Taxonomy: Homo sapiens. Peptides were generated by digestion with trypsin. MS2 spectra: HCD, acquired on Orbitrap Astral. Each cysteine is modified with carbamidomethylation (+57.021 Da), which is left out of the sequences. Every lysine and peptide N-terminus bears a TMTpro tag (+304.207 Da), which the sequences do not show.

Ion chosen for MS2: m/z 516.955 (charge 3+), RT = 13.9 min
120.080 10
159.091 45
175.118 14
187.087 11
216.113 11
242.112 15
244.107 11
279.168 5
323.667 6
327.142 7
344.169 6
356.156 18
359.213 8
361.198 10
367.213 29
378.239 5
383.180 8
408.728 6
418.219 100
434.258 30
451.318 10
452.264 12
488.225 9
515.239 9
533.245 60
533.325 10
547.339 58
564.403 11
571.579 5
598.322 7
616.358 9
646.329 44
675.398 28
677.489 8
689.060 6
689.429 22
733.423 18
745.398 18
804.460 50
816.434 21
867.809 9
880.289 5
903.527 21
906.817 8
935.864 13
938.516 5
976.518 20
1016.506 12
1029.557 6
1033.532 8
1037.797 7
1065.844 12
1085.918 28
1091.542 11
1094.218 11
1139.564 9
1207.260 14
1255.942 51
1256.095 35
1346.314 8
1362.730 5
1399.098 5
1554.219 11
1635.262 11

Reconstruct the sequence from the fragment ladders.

The precursor ion at m/z 516.955 carries charge 3+, so its neutral mass is 1547.843 Da.

With water plus a proton (19.018) as the starting point, the y ladder from the C-terminus reads:
y1 175.118: +156.100 = R
y2 361.198: +186.080 = W
y3 418.219: +57.021 = G
y4 533.245: +115.026 = a gap consistent with D
y5 646.329: +113.084 = L/I
y6 745.398: +99.069 = V
y7 816.434: +71.036 = A
Subtract the last y ion from the whole peptide (MH+): 732.42 = a gap that this step does not resolve

b series | from N-terminus | start H+ (1.007):
b1 434.258: +433.251 = E with the terminal +304.21
b2 547.339: +113.081 = L/I
b3 733.423: +186.084 = W
b4 804.460: +71.037 = A
b5 903.527: +99.067 = V

So far the sequence reads ELWAVL[115.026 Da]GWR, with masses in place of the unread parts. L = Leu or Ile.

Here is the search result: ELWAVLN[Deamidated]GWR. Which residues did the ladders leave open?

The gap of 115.026 is N[Deamidated], calculated 115.027.
Total: 1547.842 Da calculated, 1547.843 Da from the precursor.

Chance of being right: 0.99
Explained peaks: 175.118 y1 +R, 361.198 y2 +W, 418.219 y3 +G, 533.245 y4 +N[Deamidated], 646.329 y5 +L, 323.667 y5 2+, 745.398 y6 +V, 816.434 y7 +A, 434.258 b1 +E, 547.339 b2 +L, 733.423 b3 +W, 804.460 b4 +A, 903.527 b5 +V, 344.169 y2-NH3, 515.239 y4-H2O, 216.113 internal GW-CO, 244.107 internal GW, 159.091 immonium W